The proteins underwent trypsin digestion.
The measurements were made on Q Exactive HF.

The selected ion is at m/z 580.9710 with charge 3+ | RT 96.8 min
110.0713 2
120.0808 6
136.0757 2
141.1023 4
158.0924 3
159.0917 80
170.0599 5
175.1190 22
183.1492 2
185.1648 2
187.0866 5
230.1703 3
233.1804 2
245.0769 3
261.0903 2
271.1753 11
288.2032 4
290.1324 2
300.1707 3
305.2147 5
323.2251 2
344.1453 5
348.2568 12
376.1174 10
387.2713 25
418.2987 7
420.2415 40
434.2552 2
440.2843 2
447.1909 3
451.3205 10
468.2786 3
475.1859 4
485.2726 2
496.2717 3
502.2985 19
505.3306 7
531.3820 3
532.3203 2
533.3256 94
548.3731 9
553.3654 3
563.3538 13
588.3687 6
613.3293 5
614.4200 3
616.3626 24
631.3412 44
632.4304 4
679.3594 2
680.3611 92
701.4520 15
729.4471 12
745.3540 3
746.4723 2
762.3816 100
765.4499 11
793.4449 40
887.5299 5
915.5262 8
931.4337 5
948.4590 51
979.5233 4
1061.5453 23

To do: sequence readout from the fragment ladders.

With a charge of 3+, the precursor at m/z 580.9710 amounts to 1739.891 Da as a neutral molecule.

For the y series, read from the C-terminus and start from water plus a proton (19.018):
y1 175.1190: +156.1012 = R
y2 288.2032: +113.0842 = L/I
y3 387.2713: +99.0681 = V
y4 502.2985: +115.0272 = D
y5 631.3412: +129.0427 = E
y6 762.3816: +131.0404 = M
y7 948.4590: +186.0774 = W
y8 1061.5453: +113.0863 = L/I
Between the last y ion and the whole peptide (MH+): 679.35 = a gap of unknown composition

b series, reading in from the N-terminus, initial value a proton (1.007):
b1 420.2415: +419.2342 = D with the terminal +304.21
b2 533.3256: +113.0841 = L/I
b3 680.3611: +147.0355 = M(+15.99)
b4 793.4449: +113.0838 = L/I
b5 979.5233: +186.0784 = W

With a calculated mass of 1739.891 Da, (+304.21)-DLM(+15.99)LWMEDVIR is the matched peptide. The masses do not tell L from I, so that choice is not read from the ladders.

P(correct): 99%
Fragment annotation: y1 (175.12); y2 (288.20); y3 (387.27); y4 (502.30); y5 (631.34); y6 (762.38); y7 (948.46); y8 (1061.55); b1 (420.24); b2 (533.33); b3 (680.36); b4 (793.44); b5 (979.52); y1-NH3 (158.09); y2-NH3 (271.18); y4-NH3 (485.27); y5-H2O (613.33); y6-NH3 (745.35); y7-NH3 (931.43); b3-CH4SO (616.36); b4-CH4SO (729.45); b5-CH4SO (915.53); a2 (505.33); a4 (765.45); internal-ED (245.08); internal-ME (261.09); internal-LW (300.17); internal-EDV (344.15); internal-MED (376.12); internal-MEDV (475.19); imm(W) (159.09); cleaved tag (305.21)